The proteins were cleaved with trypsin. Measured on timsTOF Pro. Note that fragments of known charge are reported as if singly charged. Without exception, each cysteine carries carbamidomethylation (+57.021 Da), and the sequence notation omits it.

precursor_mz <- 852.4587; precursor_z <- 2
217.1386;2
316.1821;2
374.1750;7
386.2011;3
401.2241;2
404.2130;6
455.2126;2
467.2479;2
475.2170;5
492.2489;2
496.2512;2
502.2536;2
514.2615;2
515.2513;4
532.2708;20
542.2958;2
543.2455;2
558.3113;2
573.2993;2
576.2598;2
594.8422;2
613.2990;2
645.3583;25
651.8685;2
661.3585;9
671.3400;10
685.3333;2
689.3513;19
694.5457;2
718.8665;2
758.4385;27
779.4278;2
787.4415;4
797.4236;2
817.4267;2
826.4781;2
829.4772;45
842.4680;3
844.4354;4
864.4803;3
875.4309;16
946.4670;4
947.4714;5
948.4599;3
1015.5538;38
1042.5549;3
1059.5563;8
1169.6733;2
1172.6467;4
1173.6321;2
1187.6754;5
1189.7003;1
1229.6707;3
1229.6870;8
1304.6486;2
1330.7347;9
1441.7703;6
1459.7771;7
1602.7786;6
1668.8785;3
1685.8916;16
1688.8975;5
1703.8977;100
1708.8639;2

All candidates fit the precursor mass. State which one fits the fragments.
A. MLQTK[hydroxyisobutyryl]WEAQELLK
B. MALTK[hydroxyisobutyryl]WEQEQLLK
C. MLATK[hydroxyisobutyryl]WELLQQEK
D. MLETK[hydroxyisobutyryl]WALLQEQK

D fits best.

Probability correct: 90%
Assignments:
217.1386  a2+
374.1750  b3+
386.2011  y3-H2O+
404.2130  y3+
475.2170  b4+
514.2615  y4-H2O+
532.2708  y4+
558.3113  int. LETK[hydroxyisobutyryl]
573.2993  int. TK[hydroxyisobutyryl]WA
645.3583  y5+
661.3585  a5+
671.3400  b5-H2O+
689.3513  b5+
758.4385  y6+
829.4772  y7+
875.4309  b6+
946.4670  b7+
1015.5538  y8+
1059.5563  b8+
1172.6467  b9+
1229.6870  y9+
1330.7347  y10+
1441.7703  y11-H2O+
1459.7771  y11+
1703.8977  parent+